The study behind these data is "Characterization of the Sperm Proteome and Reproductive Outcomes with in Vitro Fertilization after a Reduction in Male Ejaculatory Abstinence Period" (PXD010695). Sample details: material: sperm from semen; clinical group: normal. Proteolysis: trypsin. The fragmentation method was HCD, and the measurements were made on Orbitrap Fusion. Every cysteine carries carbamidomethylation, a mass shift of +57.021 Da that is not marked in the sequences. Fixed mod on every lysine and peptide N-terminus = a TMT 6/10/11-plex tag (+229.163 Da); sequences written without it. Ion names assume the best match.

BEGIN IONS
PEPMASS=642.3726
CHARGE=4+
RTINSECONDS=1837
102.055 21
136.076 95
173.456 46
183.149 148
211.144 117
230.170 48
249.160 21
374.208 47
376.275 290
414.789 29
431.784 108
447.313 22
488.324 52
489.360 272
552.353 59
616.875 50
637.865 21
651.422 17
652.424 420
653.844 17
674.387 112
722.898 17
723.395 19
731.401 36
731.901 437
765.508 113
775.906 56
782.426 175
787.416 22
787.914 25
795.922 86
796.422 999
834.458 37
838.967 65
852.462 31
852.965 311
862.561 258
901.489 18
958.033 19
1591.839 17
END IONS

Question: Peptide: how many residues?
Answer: The peptide is 15 residues long.

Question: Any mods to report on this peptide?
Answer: Nope.

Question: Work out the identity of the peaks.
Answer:
y(1) +K: 376.275
y(2) +L: 489.360
y(3) +Y: 652.424
y(4) +L: 765.508
y(5) +P: 862.561
y(5)(2+): 431.784
b(3)(2+) +QKL: 414.789
b(4)(2+) +F: 488.324
b(5)(2+) +Q: 552.353
b(6)(2+) +E: 616.875
b(7)(2+) +D: 674.387
b(8)(2+) +D: 731.901
b(9) +E: 1591.839
b(9)(2+): 796.422
b(10)(2+) +I: 852.965
b(11)(2+) +P: 901.489
b(12)(2+) +L: 958.033
b(8)-H2O(2+): 722.898
b(9)-H2O(2+): 787.416
b(9)-NH3(2+): 787.914
int. IP-CO: 183.149
int. IP: 211.144
int. PLY: 374.208
immonium E: 102.055
immonium Y: 136.076
cleaved tag: 230.170
b(8)-H2O(2+) iso1: 723.395

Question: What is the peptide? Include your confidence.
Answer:
1) QKLFQEDDEIPLYLK, probability 0.99

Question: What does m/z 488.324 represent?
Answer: m/z 488.324 represents b(4)(2+), namely the first 4 residues (QKLF), charge 2+.

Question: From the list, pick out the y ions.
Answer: y1, y2, y3, y4 and y5.

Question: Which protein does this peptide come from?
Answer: Cytochrome c oxidase subunit 7A2, mitochondrial (COX7A2, P14406), residues 32 to 46.

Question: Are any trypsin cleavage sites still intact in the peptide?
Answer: Cleavage did not occur after K2; the total is 1.